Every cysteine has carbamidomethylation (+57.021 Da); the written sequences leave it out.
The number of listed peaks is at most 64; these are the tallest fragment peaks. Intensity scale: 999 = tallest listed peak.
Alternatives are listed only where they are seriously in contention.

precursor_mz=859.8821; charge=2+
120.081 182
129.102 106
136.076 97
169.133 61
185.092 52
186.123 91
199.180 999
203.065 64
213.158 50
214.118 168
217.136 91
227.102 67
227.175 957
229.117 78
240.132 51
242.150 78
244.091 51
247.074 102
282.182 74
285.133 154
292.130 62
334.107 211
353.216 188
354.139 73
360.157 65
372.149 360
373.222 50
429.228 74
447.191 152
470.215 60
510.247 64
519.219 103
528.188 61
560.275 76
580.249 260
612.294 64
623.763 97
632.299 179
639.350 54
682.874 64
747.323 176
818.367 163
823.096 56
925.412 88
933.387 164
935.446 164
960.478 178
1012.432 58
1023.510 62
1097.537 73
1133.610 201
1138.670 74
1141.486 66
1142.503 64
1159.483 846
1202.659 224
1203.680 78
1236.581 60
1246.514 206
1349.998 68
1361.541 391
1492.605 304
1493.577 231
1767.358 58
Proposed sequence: ILMDSPEDADLFHSE (confident, 99%)
Molecular formula: C74H111N17O28S
Error: -0.5 ppm
Matched intensity: 66%
Protein's organism: Homo sapiens
Measured neutral mass: 1717.750 Da
Fragment annotation:
120.08: imm F
185.09: SP internal
199.18: a2
203.07: DS internal
227.10: PE internal
227.18: b2
229.12: DL internal
247.07: MD internal
285.13: FH internal
334.11: MDS internal
354.14: y3-H2O
360.16: LMD internal
372.15: y3
447.19: LMDS internal
519.22: y4
528.19: PEDAD internal
560.28: b5
580.25: y10++
623.76: y11++
632.30: y5
747.32: y6
818.37: y7
933.39: y8
1141.49: y10-H2O
1159.48: y10
1246.51: y11
1361.54: y12
1492.61: y13

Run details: The sample was taken from Homo sapiens. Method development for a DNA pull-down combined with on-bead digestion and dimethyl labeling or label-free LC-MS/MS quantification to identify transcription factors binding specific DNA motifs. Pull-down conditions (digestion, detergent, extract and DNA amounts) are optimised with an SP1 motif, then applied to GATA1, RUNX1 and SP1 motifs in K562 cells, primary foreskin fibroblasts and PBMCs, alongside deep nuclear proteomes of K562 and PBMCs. Conditions of this sample: strain: K562; treatment: none (nuclear proteome); extract: nuclear extract, FASP digest; method: label-free, UPS2 spike-in. Precursor fragmentation: HCD.